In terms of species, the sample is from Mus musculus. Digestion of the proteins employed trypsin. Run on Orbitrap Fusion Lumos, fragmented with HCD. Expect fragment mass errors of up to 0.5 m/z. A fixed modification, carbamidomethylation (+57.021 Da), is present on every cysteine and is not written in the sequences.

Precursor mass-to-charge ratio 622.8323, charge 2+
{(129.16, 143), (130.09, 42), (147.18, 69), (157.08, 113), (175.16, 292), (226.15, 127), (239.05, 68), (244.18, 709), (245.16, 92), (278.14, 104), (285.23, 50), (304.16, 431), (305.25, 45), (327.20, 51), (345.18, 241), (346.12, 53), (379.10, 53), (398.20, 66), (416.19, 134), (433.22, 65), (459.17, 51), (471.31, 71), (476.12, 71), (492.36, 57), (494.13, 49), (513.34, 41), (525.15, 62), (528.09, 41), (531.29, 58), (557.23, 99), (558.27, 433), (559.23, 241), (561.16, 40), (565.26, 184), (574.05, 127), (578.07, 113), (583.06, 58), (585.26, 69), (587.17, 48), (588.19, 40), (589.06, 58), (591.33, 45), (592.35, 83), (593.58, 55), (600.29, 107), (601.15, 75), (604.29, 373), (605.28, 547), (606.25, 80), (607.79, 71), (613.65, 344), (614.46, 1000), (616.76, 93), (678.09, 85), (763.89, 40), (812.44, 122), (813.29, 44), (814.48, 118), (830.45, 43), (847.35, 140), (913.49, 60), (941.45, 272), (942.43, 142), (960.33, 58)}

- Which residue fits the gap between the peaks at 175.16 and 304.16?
  The spacing of 129.00 matches glutamate (E), whose residue mass is 129.04.

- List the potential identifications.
  RKLPTSEEER (0.99)

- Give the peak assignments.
  304.16 → y2
613.65 → precursor-H2O^2
175.16 → y1
941.45 → b8
129.16 → a1
847.35 → y7
416.19 → y3-NH3
812.44 → b7
157.08 → y1-H2O
398.20 → b3
433.22 → y3
913.49 → a8
285.23 → b2
813.29 → b7 isotope

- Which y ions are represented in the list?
  y1, y2, y3 and y7.

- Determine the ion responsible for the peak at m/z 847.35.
  m/z 847.35 is identified as y7, representing the last 7 residues (PTSEEER), charge 1+.

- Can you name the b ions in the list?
  b2, b3, b7 and b8.